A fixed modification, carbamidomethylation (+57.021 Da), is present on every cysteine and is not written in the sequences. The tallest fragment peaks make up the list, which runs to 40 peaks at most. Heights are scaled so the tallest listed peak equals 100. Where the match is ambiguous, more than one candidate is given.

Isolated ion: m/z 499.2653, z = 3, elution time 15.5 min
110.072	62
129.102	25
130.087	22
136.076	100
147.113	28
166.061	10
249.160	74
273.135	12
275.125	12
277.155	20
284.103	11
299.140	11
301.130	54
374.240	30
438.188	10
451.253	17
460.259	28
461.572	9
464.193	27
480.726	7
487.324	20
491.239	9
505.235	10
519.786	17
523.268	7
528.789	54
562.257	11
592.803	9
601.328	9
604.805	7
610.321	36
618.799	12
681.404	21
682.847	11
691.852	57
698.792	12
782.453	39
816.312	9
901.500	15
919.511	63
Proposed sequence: IYYHHTGHIGGIK (almost certain, 99%)
Modifications: none | Elemental formula: C70H102N20O17 | Theoretical neutral mass: 1494.7732 Da | Bonds covered: 10 of 12 | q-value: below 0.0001 | Protein match: Large ribosomal subunit protein uL13 (rplM, Q7N078) | Residues: 73-85 | Organism: Photorhabdus laumondii | Observed mass: 1494.774 Da | Order taken from the database: G7-H8
Fragment matches: 110.072 = imm(H); 129.102 = y1-18; 130.087 = y1-17; 136.076 = imm(Y); 147.113 = y1; 249.160 = a2; 273.135 = int. YH-28; 275.125 = int. HH; 277.155 = b2; 301.130 = int. YH; 374.240 = y4; 438.188 = int. YHH; 451.253 = y9-18^2; 460.259 = y9^2; 461.572 = y12^3; 464.193 = int. YYH; 487.324 = y5; 505.235 = b8^2; 519.786 = y10-18^2; 528.789 = y10^2; 610.321 = y11^2; 618.799 = b11^2; 681.404 = y7; 682.847 = y12-18^2; 691.852 = y12^2; 782.453 = y8; 901.500 = y9-18; 919.511 = y9

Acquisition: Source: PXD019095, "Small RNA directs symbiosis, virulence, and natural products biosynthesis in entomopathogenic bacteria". The sample analysed here came from Photorhabdus laumondii. Peptides were produced with trypsin as the protease. MS/MS acquired on Q Exactive.